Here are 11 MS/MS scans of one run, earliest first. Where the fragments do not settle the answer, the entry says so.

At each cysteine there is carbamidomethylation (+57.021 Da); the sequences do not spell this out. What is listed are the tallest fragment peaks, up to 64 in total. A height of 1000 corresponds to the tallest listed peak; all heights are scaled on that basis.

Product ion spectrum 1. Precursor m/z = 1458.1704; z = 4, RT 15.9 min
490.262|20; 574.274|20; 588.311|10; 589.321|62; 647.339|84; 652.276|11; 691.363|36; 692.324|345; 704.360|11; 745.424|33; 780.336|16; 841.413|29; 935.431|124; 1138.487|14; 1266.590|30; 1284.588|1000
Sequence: unassigned

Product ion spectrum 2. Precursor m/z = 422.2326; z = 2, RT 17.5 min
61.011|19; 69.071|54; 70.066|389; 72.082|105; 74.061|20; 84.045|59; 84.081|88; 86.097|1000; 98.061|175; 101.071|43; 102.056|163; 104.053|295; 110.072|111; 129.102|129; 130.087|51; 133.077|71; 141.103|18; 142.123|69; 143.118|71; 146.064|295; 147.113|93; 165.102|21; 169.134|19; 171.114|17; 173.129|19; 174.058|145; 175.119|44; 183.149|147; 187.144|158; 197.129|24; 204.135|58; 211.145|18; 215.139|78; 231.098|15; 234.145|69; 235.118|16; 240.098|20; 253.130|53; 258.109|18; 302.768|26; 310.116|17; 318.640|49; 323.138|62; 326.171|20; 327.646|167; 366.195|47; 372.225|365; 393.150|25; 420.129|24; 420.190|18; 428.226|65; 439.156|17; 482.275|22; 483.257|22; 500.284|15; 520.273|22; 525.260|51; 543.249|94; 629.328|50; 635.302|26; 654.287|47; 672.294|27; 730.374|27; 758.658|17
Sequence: ITEQPAGK (prob. 95%)
Elemental formula: C36H62N10O13
Calculated mass: 842.4498 Da
Mass error: +1.0 ppm
Explained intensity: 52%
From protein: Embryonic polarity protein dorsal (dl, P15330)
Position in protein: 51-58
Residues the ladder does not order: P5-A6
Fragment ions:
m/z 70.07: imm P
m/z 74.06: imm T
m/z 84.05: imm E-H2O
m/z 84.08: imm K-NH3
m/z 86.10: imm L/I
m/z 101.07: imm Q
m/z 102.06: imm E
m/z 129.10: y1-H2O
m/z 130.09: y1-NH3
m/z 147.11: y1
m/z 187.14: a2
m/z 197.13: b2-H2O
m/z 204.14: y2
m/z 215.14: b2
m/z 231.10: int. TE
m/z 240.10: int. EQ-H2O
m/z 258.11: int. EQ
m/z 326.17: b3-H2O
m/z 372.23: y4
m/z 483.26: y5-NH3
m/z 500.28: y5
m/z 629.33: y6
m/z 730.37: y7

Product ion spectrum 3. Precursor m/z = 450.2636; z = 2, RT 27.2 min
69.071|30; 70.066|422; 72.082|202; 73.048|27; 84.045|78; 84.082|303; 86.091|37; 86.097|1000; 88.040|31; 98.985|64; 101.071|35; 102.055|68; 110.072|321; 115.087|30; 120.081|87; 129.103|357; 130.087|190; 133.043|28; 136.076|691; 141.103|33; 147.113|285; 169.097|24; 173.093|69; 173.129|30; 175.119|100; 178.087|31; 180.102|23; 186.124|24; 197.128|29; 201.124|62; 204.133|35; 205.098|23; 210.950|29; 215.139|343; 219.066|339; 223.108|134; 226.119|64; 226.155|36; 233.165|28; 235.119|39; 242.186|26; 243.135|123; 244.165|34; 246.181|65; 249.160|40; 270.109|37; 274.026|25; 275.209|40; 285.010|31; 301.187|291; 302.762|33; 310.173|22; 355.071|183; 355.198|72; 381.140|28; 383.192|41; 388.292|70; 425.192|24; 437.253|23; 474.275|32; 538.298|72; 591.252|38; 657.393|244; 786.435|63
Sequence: IEGPDLKK (prob. 70%); or another sequence or form (prob. 30%)
Fragment ions:
m/z 70.07: imm P
m/z 84.05: imm E-H2O
m/z 84.08: imm K-NH3
m/z 86.10: imm L/I
m/z 88.04: imm D
m/z 102.06: imm E
m/z 129.10: y1-H2O
m/z 130.09: y1-NH3
m/z 147.11: y1
m/z 215.14: a2
m/z 243.14: b2
m/z 270.11: int. GPD
m/z 275.21: y2
m/z 383.19: int. GPDL
m/z 388.29: y3
m/z 657.39: y6
m/z 786.44: y7

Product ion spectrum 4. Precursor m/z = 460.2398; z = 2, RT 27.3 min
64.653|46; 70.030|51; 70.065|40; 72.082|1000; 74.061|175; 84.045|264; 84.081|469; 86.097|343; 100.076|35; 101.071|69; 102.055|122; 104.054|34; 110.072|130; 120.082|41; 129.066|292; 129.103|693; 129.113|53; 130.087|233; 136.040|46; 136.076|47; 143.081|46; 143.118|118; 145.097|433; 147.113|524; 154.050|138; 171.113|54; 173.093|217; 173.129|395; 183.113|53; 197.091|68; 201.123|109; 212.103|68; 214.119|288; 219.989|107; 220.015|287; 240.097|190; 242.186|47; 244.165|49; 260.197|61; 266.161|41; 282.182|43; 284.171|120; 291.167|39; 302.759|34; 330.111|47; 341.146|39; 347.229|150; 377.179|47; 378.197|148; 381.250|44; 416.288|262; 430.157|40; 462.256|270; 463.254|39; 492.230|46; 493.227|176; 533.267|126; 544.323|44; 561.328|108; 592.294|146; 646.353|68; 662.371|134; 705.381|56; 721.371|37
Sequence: EQTVDSLK (prob. 98%)
Elemental formula: C38H66N10O16
Calculated mass: 918.4658 Da
Mass error: -0.8 ppm
Explained intensity: 50%
From protein: Uncharacterized protein, isoform D (Dmel\CG18304, M9PCE3)
Position in protein: 853-860
Residues the ladder does not order: E1-Q2
Fragment ions:
m/z 72.08: imm V
m/z 74.06: imm T
m/z 84.05: imm E-H2O
m/z 84.08: imm K-NH3
m/z 86.10: imm L/I
m/z 101.07: imm Q
m/z 102.06: a1
m/z 129.10: y1-H2O
m/z 130.09: y1-NH3
m/z 147.11: y1
m/z 240.10: b2-H2O
m/z 242.19: y2-H2O
m/z 260.20: y2
m/z 341.15: b3-H2O
m/z 347.23: y3
m/z 462.26: y4
m/z 561.33: y5
m/z 662.37: y6

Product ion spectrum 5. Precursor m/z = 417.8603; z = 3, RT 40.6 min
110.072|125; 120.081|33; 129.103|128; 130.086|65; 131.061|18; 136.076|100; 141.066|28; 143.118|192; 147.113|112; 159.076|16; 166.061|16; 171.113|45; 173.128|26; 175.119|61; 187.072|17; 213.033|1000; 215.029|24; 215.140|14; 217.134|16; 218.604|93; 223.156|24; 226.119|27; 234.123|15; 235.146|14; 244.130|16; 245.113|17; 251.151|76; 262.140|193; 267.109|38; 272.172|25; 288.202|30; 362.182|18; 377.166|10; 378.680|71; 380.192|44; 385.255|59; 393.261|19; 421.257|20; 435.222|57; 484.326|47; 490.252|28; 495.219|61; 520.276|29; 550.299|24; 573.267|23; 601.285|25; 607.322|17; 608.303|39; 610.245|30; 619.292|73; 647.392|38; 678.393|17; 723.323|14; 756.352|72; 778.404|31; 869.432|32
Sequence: unidentified

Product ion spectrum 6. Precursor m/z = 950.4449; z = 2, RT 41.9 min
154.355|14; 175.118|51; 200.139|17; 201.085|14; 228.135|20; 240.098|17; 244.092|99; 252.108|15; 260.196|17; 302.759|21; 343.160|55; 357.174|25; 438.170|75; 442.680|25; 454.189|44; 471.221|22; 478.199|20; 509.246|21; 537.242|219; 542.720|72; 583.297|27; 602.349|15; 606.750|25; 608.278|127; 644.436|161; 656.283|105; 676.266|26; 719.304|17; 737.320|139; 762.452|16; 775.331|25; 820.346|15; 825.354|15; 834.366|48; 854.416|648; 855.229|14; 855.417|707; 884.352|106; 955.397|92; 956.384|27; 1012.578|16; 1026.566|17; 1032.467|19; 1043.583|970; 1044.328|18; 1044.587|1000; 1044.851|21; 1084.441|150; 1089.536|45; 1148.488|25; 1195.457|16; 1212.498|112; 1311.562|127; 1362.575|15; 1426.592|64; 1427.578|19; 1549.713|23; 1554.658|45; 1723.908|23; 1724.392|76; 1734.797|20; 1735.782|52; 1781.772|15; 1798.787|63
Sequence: none found

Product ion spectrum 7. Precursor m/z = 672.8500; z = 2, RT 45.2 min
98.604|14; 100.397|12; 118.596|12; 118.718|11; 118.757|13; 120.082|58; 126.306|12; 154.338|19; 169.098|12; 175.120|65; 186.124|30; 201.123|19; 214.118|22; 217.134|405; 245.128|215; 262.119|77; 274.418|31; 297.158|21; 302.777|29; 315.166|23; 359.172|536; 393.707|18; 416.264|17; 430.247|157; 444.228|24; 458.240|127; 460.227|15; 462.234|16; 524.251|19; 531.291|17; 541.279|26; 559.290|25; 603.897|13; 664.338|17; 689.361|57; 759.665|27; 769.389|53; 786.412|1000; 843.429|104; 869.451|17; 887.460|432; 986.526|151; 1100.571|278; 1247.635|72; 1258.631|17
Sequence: not identified

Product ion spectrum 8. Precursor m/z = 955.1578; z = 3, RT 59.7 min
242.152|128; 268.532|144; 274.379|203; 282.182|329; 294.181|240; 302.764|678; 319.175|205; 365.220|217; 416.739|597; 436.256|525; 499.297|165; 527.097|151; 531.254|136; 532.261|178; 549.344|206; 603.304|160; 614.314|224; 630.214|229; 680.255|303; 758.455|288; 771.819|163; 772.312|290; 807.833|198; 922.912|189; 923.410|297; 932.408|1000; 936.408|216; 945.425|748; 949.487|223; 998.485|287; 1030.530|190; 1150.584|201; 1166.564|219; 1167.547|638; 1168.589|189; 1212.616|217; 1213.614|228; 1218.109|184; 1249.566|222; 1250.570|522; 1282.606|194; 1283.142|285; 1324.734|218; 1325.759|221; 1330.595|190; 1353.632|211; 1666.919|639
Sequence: not identified

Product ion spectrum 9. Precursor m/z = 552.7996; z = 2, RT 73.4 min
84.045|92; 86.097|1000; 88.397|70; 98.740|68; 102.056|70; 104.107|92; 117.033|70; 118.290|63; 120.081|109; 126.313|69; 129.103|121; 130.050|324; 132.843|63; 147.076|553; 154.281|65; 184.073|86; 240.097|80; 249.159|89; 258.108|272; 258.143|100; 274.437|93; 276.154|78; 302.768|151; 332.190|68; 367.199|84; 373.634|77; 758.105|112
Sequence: none found

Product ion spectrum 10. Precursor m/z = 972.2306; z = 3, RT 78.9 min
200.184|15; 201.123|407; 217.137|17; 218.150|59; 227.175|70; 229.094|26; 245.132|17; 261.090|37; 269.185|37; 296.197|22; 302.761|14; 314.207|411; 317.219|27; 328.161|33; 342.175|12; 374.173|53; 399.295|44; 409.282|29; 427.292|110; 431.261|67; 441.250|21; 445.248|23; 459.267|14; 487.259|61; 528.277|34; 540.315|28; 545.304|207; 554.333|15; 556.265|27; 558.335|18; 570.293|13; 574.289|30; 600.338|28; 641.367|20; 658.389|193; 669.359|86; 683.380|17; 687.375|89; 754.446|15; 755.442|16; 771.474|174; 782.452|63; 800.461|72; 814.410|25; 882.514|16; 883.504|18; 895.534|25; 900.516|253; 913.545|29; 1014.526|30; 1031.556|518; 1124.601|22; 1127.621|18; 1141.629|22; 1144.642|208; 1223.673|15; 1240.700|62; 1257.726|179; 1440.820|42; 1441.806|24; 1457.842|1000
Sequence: no peptide assigned

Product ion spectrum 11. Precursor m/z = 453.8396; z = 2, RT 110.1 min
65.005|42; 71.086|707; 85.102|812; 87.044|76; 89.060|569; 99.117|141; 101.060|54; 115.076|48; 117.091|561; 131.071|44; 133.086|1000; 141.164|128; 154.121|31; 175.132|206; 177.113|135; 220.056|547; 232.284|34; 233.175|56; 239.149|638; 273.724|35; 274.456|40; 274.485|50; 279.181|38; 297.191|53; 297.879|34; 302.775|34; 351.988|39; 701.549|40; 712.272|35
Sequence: no reliable match

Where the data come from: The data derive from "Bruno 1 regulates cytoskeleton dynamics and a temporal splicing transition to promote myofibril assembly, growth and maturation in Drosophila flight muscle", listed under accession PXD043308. Taxon: Drosophila melanogaster. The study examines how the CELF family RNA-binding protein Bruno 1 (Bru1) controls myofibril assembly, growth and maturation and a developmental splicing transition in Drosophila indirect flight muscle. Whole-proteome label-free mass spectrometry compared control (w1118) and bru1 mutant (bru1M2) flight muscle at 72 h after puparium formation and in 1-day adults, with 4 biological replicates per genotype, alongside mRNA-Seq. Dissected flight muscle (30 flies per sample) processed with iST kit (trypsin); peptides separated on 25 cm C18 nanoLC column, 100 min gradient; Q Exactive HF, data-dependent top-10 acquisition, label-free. Sample conditions: material: flight muscle. Proteolytic enzyme: trypsin. MS/MS on Q Exactive HF, fragmentation by HCD.